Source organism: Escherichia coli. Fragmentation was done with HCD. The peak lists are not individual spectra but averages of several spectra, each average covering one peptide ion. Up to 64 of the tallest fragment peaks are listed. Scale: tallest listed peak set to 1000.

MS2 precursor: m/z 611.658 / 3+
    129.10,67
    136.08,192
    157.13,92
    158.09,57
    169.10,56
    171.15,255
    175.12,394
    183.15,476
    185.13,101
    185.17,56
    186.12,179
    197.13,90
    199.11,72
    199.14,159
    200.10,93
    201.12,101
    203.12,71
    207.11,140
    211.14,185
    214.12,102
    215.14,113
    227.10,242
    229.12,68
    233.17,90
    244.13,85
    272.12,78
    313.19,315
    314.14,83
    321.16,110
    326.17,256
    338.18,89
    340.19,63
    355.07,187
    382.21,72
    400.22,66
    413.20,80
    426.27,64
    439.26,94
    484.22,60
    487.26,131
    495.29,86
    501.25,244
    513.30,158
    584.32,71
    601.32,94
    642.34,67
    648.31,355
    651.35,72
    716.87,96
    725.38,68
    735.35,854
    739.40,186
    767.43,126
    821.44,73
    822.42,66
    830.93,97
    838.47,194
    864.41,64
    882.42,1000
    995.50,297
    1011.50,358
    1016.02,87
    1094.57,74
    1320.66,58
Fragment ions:
mz,ion
175.12,y1 +R
338.18,y2 +Y
501.25,y3 +Y
648.31,y4 +F
735.35,y5 +S
882.42,y6 +F
995.50,y7 +I
1094.57,y8 +V
1320.66,y10 +PE
185.13,b2 +IA
313.19,b3 +Q
426.27,b4 +L
513.30,b5 +S
739.40,b7 +PE
838.47,b8 +V
158.09,y1-17
321.16,y2-17
484.22,y3-17
864.41,y6-18
495.29,b5-18
821.44,b8-17
157.13,a2
199.11,internal PE-28
200.10,internal AQ
201.12,internal LS
227.10,internal PE
229.12,internal EV
314.14,internal SPE
326.17,internal PEV
400.22,internal AQLS
413.20,internal SPEV
439.26,internal PEVI
136.08,imm Y
Peptide: IAQLSPEVIFSFYYR (prob. 0.99)
Chemical formula: C89H129N19O23; Calculated mass: 1831.9509 Da; Backbone bonds with an ion: 12 of 14; Residues whose order the peaks leave open: I1-A2, P6-E7